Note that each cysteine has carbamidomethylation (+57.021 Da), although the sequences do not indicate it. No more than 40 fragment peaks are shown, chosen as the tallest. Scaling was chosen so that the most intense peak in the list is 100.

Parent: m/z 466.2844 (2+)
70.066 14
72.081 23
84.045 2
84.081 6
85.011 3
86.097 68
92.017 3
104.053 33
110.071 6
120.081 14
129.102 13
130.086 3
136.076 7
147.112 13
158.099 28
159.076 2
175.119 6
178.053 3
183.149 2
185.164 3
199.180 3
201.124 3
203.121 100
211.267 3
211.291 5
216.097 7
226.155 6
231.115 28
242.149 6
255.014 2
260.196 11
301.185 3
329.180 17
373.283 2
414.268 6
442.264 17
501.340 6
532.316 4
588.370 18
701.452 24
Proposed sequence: MVISGALLK
Probability correct: 0.99
Modifications: none
Elemental formula: C42H78N10O11S
Theoretical neutral mass: 930.5572 Da
Share of listed intensity explained: 73%
Backbone bonds with an ion: 6 of 8
Measured neutral mass: 930.554 Da
Cleavage: one end was not made by the enzyme
Fragment annotation: {"72.08": "imm(V)", "84.08": "imm(K-NH3)", "86.10": "imm(L/I)", "104.05": "imm(M)", "129.10": "y1-H2O", "130.09": "y1-NH3", "147.11": "y1", "201.12": "int IS", "203.12": "a2", "216.10": "int SGA", "231.12": "b2", "242.15": "int GAL", "260.20": "y2", "329.18": "int ISGA", "373.28": "y3", "501.34": "y5", "588.37": "y6", "701.45": "y7"}

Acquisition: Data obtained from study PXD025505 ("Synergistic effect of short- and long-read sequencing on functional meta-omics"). Recorded for this sample: organism: human gut metagenome; material: feces; clinical group: healthy; extract: protein fraction from sequential DNA/RNA/protein extraction, in-gel tryptic digest. The digest was prepared with trypsin. Data were collected on Q Exactive HF.